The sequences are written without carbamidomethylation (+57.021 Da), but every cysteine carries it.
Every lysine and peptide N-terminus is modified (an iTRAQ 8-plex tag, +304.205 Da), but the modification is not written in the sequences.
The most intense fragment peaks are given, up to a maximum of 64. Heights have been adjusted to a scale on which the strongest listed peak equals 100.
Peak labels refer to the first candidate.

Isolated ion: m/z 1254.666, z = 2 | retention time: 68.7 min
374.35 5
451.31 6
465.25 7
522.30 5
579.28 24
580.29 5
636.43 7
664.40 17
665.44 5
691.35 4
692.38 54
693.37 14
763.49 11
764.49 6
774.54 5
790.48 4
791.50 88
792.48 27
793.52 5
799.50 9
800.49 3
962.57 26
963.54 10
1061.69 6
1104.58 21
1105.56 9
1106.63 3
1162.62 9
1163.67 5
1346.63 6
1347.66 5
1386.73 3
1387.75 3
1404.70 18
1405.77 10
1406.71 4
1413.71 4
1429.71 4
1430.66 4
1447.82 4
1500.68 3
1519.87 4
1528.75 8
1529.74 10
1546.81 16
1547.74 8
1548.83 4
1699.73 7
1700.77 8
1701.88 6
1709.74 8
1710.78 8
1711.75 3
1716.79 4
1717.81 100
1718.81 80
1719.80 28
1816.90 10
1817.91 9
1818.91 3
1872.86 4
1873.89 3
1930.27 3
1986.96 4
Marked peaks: y12 at 1717.81 | b4 at 791.50 | y12 M+1 at 1718.81 | b3 at 692.38 | b4 M+1 at 792.48 | y5 at 962.57 | b2 at 579.28 | b7 at 1104.58 | y9 at 1404.70 | a3 at 664.40 | b11 at 1546.81 | b3 M+1 at 693.37 | a4 at 763.49 | y13 at 1816.90 | y5 M+1 at 963.54 | y9 M+1 at 1405.77 | b11-NH3 at 1529.74 | y7 at 1162.62 | b7 M+1 at 1105.56 | y13 M+1 at 1817.91 | y4 at 799.50 | y12-NH3 at 1700.77 | b12 M+1 at 1710.78 | b11 M+1 at 1547.74 | b11-H2O at 1528.75 | b12 at 1709.74 | y3 at 636.43 | b1 at 465.25 | y1 at 451.31 | b9 at 1346.63 | y6 at 1061.69 | y12-NH3 M+1 at 1701.88 | b2 M+1 at 580.29 | b4-NH3 at 774.54 | b9 M+1 at 1347.66 | y7 M+1 at 1163.67 | y2 at 522.30 | b10-H2O at 1429.71 | b10 at 1447.82 | y10 at 1519.87 | b14 at 1986.96 | b13 at 1872.86 | b13 M+1 at 1873.89 | y9-NH3 at 1387.75 | y4 M+1 at 800.49 | y9-H2O at 1386.73
Best hit: CNLVPTDEITVYYNAK
Conf.: 0.99
Bond coverage: 13 of 15; Protein match: Isoleucine--tRNA ligase, cytoplasmic (Iars1, F1LS86); Position in protein: 1001-1016

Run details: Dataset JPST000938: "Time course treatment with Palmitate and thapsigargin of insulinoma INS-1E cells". Sample organism: Rattus rattus. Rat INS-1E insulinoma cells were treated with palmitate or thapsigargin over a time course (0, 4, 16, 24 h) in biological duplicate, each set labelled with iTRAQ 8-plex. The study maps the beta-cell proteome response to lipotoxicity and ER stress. Cleaved with trypsin. Fragmentation was carried out by CID, with LTQ Orbitrap Velos as the instrument. Fragment tolerance: 0.5 m/z.